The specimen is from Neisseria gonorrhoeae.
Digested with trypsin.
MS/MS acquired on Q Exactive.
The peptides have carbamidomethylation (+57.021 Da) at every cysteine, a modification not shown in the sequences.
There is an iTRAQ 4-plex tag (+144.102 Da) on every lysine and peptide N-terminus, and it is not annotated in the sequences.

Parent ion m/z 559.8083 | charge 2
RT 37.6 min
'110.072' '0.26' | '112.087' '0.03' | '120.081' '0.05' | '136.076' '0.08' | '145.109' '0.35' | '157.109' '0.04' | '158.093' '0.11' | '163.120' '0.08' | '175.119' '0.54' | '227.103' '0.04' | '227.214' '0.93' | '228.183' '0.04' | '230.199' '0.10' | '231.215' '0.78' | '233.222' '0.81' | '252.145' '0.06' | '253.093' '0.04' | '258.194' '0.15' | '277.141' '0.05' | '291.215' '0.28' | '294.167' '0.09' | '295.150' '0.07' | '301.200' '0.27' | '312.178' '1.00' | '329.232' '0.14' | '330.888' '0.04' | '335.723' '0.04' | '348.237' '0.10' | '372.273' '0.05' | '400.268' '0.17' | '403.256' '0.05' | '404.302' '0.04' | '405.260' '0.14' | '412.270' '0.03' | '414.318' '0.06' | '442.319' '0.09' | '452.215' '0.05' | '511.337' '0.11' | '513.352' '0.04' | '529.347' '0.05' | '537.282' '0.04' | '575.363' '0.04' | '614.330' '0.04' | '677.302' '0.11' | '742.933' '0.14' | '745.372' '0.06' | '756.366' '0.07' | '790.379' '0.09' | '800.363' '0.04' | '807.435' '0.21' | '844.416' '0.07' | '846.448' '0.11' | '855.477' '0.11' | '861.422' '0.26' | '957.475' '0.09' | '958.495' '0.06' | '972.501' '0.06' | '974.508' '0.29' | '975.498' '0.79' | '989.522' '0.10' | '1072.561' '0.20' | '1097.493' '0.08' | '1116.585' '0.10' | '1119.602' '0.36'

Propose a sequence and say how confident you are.
* LALSYDHR (prob. 0.99)

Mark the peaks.
y1 (175.119); y2 (312.178); y5 (677.302); y6 (790.379); y7 (861.422); b1 (258.194); b2 (329.232); b3 (442.319); b4 (529.347); b6 (807.435); y1-H2O (157.109); y1-NH3 (158.093); y2-H2O (294.167); y2-NH3 (295.150); b4-H2O (511.337); a1 (230.199); a3 (414.318); immonium H (110.072); immonium R-NH3 (112.087); immonium Y (136.076); tag ion (145.109)

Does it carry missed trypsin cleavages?
None were missed.